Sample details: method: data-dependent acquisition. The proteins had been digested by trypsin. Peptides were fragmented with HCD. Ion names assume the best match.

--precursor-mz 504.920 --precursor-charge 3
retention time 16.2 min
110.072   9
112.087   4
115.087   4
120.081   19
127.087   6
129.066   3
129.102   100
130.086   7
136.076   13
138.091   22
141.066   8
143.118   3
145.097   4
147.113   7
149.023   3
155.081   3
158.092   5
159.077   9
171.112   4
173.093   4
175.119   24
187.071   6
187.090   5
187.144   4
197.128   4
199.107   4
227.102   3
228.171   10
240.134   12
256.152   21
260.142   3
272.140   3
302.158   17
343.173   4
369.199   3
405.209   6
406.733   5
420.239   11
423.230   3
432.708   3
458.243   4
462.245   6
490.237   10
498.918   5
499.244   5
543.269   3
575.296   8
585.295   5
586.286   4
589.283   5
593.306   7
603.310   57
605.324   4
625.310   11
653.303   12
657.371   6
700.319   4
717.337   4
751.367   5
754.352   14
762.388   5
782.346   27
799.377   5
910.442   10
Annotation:
m/z 112.087: Imm-R-NH3
m/z 120.081: Imm-F
m/z 136.076: Imm-Y
m/z 158.092: y1-NH3
m/z 175.119: y1
m/z 302.158: y5^2+
m/z 343.173: b2
m/z 405.209: y3
m/z 462.245: a3
m/z 490.237: b3
m/z 498.918: prec-H2O^3+
m/z 499.244: prec-NH3^3+
m/z 585.295: y5-H2O
m/z 586.286: y5-NH3
m/z 603.310: y5
m/z 625.310: a4
m/z 653.303: b4
m/z 754.352: a5
m/z 782.346: b5
m/z 910.442: b6
Best candidate: (cam)-REFYEKPTTER - 40%; or RE(cam)FYEKPTTER - 30%; or something else - 30%
These differ only in where the modification sits.
Measured neutral mass: 1511.738 Da